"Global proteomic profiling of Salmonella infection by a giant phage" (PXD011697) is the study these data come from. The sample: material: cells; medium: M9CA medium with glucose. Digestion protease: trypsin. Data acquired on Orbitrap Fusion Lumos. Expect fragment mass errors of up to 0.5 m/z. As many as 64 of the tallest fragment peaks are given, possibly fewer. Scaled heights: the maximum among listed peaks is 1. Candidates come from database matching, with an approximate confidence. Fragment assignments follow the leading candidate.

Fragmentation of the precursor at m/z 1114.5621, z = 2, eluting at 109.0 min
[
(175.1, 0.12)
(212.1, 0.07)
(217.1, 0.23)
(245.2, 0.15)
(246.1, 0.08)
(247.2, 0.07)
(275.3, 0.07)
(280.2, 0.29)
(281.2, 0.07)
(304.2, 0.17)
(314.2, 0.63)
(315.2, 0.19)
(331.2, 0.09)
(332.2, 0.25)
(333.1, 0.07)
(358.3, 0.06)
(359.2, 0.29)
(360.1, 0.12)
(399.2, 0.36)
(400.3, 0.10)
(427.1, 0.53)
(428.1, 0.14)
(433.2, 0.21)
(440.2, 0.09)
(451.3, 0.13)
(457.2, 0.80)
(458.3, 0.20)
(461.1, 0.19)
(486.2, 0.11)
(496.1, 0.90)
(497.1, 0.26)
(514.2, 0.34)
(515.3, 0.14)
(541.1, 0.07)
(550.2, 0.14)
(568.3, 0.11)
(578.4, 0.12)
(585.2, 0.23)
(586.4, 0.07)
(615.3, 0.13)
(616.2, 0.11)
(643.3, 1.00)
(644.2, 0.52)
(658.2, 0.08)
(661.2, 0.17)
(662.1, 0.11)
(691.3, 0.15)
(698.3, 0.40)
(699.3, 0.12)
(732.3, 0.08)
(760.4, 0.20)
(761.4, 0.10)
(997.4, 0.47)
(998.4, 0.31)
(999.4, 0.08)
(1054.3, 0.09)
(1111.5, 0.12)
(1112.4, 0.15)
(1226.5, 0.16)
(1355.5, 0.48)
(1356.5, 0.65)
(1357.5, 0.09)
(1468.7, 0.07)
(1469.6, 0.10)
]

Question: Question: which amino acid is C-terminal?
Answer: The residue is arginine (R).

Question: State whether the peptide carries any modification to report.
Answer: Yes. To report: cyclisation to pyroglutamate on the N-terminus.

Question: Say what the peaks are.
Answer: y1 at 175.1, b3 at 280.2, a4 at 399.2, b4 at 427.1, b4 isotope at 428.1, y4-NH3 at 440.2, y4 at 457.2, y4 isotope at 458.3, a5 at 486.2, b5-H2O at 496.1, b5 at 514.2, b5 isotope at 515.3, y5-NH3 at 568.3, y5 at 585.2, y5 isotope at 586.4, b6-H2O at 643.3, b6-H2O isotope at 644.2, b6 at 661.2, y6 at 698.3, y6 isotope at 699.3, a7 at 732.3, b7 at 760.4, b7 isotope at 761.4, y9 at 997.4, y9 isotope at 998.4, y10 at 1111.5, y12 at 1355.5, y13 at 1468.7

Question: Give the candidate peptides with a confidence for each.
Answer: (pyro)-QAPFSFVLPFNPSDIQPNAR, 0.99

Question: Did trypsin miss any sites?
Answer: No missed cleavages.

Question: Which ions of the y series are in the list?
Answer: y1, y4, y5, y6, y9, y10, y12 and y13.

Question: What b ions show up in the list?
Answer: b3, b4, b5, b6 and b7.

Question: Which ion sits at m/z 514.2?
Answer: Peak m/z 514.2 -> b5: the first 5 residues (QAPFS), charge 1+.